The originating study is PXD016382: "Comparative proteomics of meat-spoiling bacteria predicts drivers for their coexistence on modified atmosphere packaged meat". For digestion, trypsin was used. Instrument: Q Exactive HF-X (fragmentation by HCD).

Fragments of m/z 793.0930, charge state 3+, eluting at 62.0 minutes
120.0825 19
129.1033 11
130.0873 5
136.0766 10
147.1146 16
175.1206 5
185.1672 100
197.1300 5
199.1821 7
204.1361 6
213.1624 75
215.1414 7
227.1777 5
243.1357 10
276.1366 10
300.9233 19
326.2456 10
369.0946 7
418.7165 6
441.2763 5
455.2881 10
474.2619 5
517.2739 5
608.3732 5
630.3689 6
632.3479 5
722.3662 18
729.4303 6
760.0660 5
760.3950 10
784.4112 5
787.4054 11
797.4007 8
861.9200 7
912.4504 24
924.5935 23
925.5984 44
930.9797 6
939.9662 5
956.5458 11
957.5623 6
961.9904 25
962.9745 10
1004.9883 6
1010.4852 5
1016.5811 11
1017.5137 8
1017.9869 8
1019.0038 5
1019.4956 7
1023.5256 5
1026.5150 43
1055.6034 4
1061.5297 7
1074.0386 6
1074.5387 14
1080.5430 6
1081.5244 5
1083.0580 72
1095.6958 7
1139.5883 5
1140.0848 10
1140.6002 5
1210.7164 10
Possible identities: {"VIIEVTEAAEQTVGGIVLANNAK with a calcium ion in place of two protons (+37.947 Da) (unlocalised)": "90%"}
Neutral mass: 2376.257 Da
Ions assigned:
| m/z | ion |
|---|---|
| 185.1672 | a2 |
| 213.1624 | b2 |
| 1083.0580 | y21^2 |
| 1026.5150 | y20^2 |
| 961.9904 | y19^2 |
| 912.4504 | y18^2 |
| 722.3662 | y21^3 |
| 147.1146 | y1 |
| 1074.5387 | y21-NH3^2 |
| 956.5458 | y10 |
| 787.4054 | precursor-NH3^3 |
| 129.1033 | y1-H2O |
| 326.2456 | b3 |
| 243.1357 | internal-IE |
| 455.2881 | b4 |
| 1140.0848 | y22^2 13C |
| 760.3950 | y22^3 13C |
| 1017.9869 | y20-NH3^2 |
| 797.4007 | y16^2 |
| 1017.5137 | y20-H2O^2 |
| 199.1821 | internal-II-CO |
| 861.9200 | y17^2 |
| 215.1414 | internal-IE-CO |
| 1074.0386 | y21-H2O^2 |
| 729.4303 | y7 |
| 630.3689 | y6 |
| 227.1777 | internal-II |
| 1139.5883 | y22^2 |
| 517.2739 | y5 |
| 760.0660 | y22^3 |
| 130.0873 | y1-NH3 |
| 1055.6034 | y11 |